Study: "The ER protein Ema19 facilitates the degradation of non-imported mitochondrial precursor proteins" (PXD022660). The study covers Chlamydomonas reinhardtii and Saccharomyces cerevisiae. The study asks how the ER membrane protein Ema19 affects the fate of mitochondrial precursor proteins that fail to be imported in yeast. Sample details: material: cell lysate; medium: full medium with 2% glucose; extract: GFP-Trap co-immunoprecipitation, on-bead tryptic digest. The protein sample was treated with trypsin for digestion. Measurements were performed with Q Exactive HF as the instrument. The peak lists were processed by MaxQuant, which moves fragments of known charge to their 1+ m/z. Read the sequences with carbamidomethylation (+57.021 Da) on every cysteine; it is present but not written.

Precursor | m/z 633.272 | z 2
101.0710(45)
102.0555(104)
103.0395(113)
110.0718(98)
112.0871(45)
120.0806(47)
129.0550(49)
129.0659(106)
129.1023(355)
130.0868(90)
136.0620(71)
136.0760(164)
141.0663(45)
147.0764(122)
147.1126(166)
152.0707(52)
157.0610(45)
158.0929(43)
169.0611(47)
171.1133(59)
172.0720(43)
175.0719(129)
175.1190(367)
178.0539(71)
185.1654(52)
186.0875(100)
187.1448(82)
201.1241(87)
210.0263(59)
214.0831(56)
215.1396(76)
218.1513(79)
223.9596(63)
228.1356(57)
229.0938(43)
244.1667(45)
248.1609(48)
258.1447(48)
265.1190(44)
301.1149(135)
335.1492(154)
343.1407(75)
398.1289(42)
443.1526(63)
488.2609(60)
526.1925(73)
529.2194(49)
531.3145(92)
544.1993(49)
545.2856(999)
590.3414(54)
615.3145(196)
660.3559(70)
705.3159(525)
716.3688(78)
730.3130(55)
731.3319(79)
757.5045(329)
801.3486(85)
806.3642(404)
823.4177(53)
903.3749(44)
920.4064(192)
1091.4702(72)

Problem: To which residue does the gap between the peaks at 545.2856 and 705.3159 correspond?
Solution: The observed gap, 160.0303, agrees with the residue mass of cysteine (C) with carbamidomethylation, 160.0306.

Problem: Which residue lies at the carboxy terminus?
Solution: R, that is, arginine.

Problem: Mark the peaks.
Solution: 175.1190 [y1]; 335.1492 [y2]; 545.2856 [y4]; 705.3159 [y5]; 806.3642 [y6]; 920.4064 [y7]; 1091.4702 [y9]; 175.0719 [b2]; 158.0929 [y1-NH3]; 903.3749 [y7-NH3]; 157.0610 [b2-H2O]; 214.0831 [b3-H2O]; 443.1526 [b5-NH3]; 544.1993 [b6-NH3]; 147.0764 [a2]; 172.0720 [internal GN]; 229.0938 [internal NN]; 112.0871 [imm R-NH3]

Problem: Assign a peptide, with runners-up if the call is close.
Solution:
1. SSGNNTCPLCR (secure)

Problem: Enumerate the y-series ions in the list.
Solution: y1, y2, y4, y5, y6, y7 and y9.

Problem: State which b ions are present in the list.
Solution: b2.

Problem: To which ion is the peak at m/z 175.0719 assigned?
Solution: m/z 175.0719: b2, the first 2 residues (SS), charge 1+.